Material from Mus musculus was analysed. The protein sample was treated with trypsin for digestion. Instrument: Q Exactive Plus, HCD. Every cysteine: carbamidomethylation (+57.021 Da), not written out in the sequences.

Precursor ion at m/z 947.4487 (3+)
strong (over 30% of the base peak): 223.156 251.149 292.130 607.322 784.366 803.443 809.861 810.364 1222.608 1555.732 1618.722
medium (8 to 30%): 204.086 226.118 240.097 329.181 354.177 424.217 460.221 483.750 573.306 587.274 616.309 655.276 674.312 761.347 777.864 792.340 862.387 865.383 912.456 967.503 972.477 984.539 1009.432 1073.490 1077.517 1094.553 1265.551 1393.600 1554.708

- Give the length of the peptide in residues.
  Its length is 25 residues.

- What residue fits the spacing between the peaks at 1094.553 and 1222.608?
  The gap comes to 128.055. The residue that fits is glutamine (Q), residue mass 128.059.

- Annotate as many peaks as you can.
  424.217 [y4] | 587.274 [y5 +Y] | 674.312 [y6 +S] | 761.347 [y7 +S] | 862.387 [y8 +T] | 1009.432 [y9 +M[+15.9949]] | 1265.551 [y11 +QQ] | 1393.600 [y12 +Q] | 1618.722 [y14 +PQ] | 809.861 [y14^2] | 251.149 [b2 +HI] | 607.322 [b6] | 803.443 [b8 +PV] | 483.750 [b9^2 +Y] | 1094.553 [b10 +Q] | 1222.608 [b11 +Q] | 1073.490 [y10-CH4SO] | 1554.708 [y14-CH4SO] | 777.864 [y14-CH4SO^2] | 865.383 [y15-NH3^2] | 1077.517 [b10-NH3] | 223.156 [a2] | 226.118 [QP internal] | 292.130 [YQ internal] | 354.177 [QQP internal] | 616.309 [PVYQQ internal] | 810.364 [y14^2 13C]

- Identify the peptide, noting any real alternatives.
  HIPTSAPVYQQPQQQQM[+15.9949]TSSYGGYK (high)

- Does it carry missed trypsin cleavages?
  None present.

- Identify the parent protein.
  LIM and SH3 domain protein 1 (Lasp1, Q61792), residues 165 to 189.